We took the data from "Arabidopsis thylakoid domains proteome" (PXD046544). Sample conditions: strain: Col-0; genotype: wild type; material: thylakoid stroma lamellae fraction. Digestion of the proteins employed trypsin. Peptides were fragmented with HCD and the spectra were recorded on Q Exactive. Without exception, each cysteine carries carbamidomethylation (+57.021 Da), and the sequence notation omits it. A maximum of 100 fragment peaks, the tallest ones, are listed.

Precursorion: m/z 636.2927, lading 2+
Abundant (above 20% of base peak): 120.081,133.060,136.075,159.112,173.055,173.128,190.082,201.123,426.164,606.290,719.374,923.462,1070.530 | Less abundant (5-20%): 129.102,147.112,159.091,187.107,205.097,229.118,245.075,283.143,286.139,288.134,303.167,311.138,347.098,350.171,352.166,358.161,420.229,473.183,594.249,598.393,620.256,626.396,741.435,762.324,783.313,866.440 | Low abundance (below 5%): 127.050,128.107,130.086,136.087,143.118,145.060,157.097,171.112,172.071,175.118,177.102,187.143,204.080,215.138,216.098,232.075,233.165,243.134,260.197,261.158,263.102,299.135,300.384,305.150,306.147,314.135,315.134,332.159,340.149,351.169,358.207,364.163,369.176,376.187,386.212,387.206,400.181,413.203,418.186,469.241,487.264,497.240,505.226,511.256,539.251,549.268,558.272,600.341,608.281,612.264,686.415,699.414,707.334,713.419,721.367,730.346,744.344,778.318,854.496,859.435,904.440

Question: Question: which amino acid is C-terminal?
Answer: N = asparagine.

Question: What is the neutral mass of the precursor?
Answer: Applying (m/z − 1.00728) × 2 yields 1270.571 Da.

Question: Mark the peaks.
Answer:
ion	m/z
y1 +N	133.060
y2 +G	190.082
y3 +L	303.167
b2 +SV	187.107
b3 +Y	350.171
b4 +F	497.240
b5 +D	612.264
y2-H2O	172.071
y2-NH3	173.055
y3-NH3	286.139
y4-H2O	400.181
b3-H2O	332.159
b5-H2O	594.249
b6-H2O	707.334
a2	159.112
a4	469.241
DLE-H2O internal	340.149
DLE internal	358.161
FDL internal	376.187
YFD internal	426.164
DLED internal	473.183
FDLE internal	505.226
YFDL internal	539.251
imm(F)	120.081
imm(Y)	136.075

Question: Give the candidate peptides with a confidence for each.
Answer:
  SVYFDLEDLGN: 99%

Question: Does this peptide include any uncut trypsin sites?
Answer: None.